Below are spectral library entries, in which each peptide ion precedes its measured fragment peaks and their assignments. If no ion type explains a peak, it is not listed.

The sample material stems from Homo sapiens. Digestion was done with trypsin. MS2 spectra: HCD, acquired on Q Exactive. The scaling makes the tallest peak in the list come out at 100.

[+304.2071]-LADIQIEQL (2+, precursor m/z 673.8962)
101.071 16 imm(Q)
102.055 7 imm(E)
187.071 1 int(AD)
201.123 2 int(DI-CO)
229.118 1 int(DI)
240.098 13 int(EQ-H2O)
242.150 27 y2-H2O+
243.134 24 y2-NH3+
258.109 3 int(EQ)
260.160 4 y2+
305.214 5 whole tag
371.192 3 y3-H2O+
372.176 3 y3-NH3+
390.303 4 a1+
418.298 16 b1+
489.336 10 b2+
604.362 100 b3+
689.451 4 a4+
717.446 32 b4+
817.510 6 a5+
827.497 1 b5-H2O+
845.505 41 b5+
958.588 3 b6+
1087.633 2 b7+
Chance of being right: 0.99

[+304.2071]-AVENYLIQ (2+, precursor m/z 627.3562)
101.071 3 imm(Q)
102.055 4 imm(E)
136.076 83 imm(Y)
147.076 59 y1+
226.082 4 int(EN-H2O)
229.118 2 int(VE)
243.133 2 y2-NH3+
244.093 3 int(EN)
250.118 3 int(NY-CO)
260.160 18 y2+
278.114 1 int(NY)
305.214 5 whole tag
348.256 7 a1+
376.251 30 b1+
407.157 1 int(ENY)
447.325 4 a2+
475.320 28 b2+
576.368 2 a3+
604.362 32 b3+
690.410 10 a4+
700.396 1 b4-H2O+
718.405 100 b4+
853.473 24 a5+
881.468 41 b5+
966.557 3 a6+
994.552 6 b6+
Chance of being right: 0.99

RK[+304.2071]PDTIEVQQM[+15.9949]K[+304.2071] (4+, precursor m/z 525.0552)
101.071 22 imm(Q)
102.055 7 imm(E)
213.087 4 int(PD)
228.134 2 int(VQ)
267.682 9 y2-CH4SO++
295.209 3 b2++
299.681 3 y2++
305.214 17 whole tag
401.249 34 b4++
442.768 5 b5-H2O++
451.320 50 y1+
451.772 25 b5++
508.314 21 b6++
534.357 17 y2-CH4SO+
564.327 6 b7-NH3++
572.836 100 b7++
598.355 9 y2+
622.371 14 b8++
645.390 7 int(K[+304.2071]PD)
662.416 4 y3-CH4SO+
686.399 9 b9++
709.388 3 y3-NH3+
726.412 3 y3+
1116.672 3 a7+
1144.665 8 b7+
Chance of being right: 0.99

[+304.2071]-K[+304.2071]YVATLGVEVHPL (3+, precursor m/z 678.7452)
102.055 7 imm(E)
110.071 100 imm(H)
136.076 13 imm(Y)
201.123 3 int(VE-CO)
229.118 3 int(VE)
229.154 50 y2+
235.119 8 int(HP)
237.134 5 int(VH)
305.214 8 whole tag
348.203 8 y3-H2O+
366.213 5 y3+
369.261 4 b1++
450.794 6 b2++
500.328 12 b3++
535.846 13 b4++
577.365 6 b5-H2O++
586.369 26 b5++
633.907 4 b6-H2O++
642.912 15 b6++
671.422 61 b7++
720.956 18 b8++
785.477 26 b9++
Chance of being right: 0.99

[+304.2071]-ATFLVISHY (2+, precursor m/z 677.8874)
110.071 100 imm(H)
120.081 7 imm(F)
136.076 2 imm(Y)
185.165 2 int(LV-CO)
197.103 10 int(SH-CO)
201.123 2 int(IS)
207.088 5 int(SH-H2O)
213.159 2 int(LV)
225.098 34 int(SH)
249.123 3 int(TF)
301.129 9 y2-H2O+
305.214 4 whole tag
319.140 32 y2+
320.173 2 int(ISH-H2O)
338.182 3 int(ISH)
348.256 4 a1+
362.207 3 int(TFL)
376.251 16 b1+
388.161 2 y3-H2O+
406.172 13 y3+
449.304 2 a2+
459.289 4 b2-H2O+
461.275 1 int(TFLV)
477.299 20 b2+
519.256 4 y4+
596.372 9 a3+
606.356 8 b3-H2O+
624.367 57 b3+
709.456 10 a4+
737.451 79 b4+
808.524 6 a5+
836.519 50 b5+
949.605 7 b6+
1018.626 5 b7-H2O+
1036.634 3 b7+
Chance of being right: 0.99